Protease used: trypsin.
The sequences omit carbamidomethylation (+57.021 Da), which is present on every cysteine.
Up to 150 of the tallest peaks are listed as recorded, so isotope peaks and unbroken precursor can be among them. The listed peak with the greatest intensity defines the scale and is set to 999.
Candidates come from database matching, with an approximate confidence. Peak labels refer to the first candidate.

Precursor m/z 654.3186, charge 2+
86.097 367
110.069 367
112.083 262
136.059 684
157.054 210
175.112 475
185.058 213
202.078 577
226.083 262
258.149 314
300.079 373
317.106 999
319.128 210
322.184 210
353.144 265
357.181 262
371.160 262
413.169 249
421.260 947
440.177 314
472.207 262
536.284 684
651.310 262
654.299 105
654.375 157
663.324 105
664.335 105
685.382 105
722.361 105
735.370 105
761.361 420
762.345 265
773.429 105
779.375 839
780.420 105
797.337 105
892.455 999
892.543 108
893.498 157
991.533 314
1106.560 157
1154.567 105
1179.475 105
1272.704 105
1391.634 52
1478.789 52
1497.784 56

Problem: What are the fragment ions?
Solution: 322.184 is y2 +FR, 421.260 is y3 +V, 536.284 is y4 +D, 651.310 is y5 +D, 779.375 is y6 +Q, 892.455 is y7 +I, 991.533 is y8 +V, 1106.560 is y9 +D, 202.078 is b2 +SN, 317.106 is b3 +D, 761.361 is y6-H2O, 762.345 is y6-NH3, 185.058 is b2-NH3, 300.079 is b3-NH3, 357.181 is int. IQD, 472.207 is int. IQDD, 86.097 is imm L/I

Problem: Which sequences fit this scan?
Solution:
1. SNDVIQDDVFR - high, 99%

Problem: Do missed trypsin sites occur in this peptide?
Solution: No, none.

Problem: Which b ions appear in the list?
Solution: b2 and b3.